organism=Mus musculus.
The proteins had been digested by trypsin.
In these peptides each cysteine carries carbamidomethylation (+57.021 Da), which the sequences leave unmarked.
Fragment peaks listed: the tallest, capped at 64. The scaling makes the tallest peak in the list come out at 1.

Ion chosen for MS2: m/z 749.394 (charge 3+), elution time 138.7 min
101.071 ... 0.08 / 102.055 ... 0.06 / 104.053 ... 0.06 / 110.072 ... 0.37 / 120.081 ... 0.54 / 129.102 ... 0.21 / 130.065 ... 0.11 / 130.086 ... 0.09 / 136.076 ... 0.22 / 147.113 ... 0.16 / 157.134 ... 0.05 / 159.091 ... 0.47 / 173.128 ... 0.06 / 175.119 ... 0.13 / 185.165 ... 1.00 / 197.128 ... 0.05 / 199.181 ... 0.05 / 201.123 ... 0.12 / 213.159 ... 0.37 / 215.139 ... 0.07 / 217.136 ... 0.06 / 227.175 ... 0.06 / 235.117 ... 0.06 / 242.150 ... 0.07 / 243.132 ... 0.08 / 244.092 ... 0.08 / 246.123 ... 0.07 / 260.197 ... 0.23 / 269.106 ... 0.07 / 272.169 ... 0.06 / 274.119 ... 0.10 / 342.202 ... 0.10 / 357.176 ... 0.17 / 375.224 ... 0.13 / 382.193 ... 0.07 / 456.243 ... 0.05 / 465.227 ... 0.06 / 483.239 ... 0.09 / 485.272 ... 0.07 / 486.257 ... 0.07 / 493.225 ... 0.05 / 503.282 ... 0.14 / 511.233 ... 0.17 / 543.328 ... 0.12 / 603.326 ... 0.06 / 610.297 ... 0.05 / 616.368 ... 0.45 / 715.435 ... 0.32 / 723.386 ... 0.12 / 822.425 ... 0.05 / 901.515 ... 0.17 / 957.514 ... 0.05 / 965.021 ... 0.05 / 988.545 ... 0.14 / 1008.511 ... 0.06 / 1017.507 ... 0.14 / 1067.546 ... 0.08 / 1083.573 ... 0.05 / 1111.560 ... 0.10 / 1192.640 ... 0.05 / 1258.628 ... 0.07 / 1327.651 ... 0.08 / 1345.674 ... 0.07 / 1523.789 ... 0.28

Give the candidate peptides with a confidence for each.
- LVELMHPSFGFSWVLQDLK (0.99)

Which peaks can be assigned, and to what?
101.07 Imm-Q, 102.06 Imm-E, 104.05 Imm-M, 110.07 Imm-H, 120.08 Imm-F, 129.10 y1-H2O, 130.09 y1-NH3, 147.11 y1, 159.09 Imm-W, 185.17 a2, 213.16 b2, 215.14 EL-CO internal, 235.12 HP internal, 242.15 LQ internal, 243.13 EL internal, 244.09 QD internal, 246.12 SW-CO internal, 260.20 y2, 269.11 MH internal, 274.12 SW internal, 342.20 b3, 357.18 LQD internal, 375.22 y3, 382.19 LMH internal, 456.24 VLQD internal, 485.27 y4-H2O, 486.26 y4-NH3, 503.28 y4, 511.23 ELMH internal, 616.37 y5, 715.44 y6, 723.39 b6, 901.52 y7, 988.55 y8, 1008.51 y17-H2O++, 1017.51 y17++, 1083.57 a10, 1111.56 b10, 1192.64 y10, 1258.63 b11, 1327.65 b12-H2O, 1523.79 y13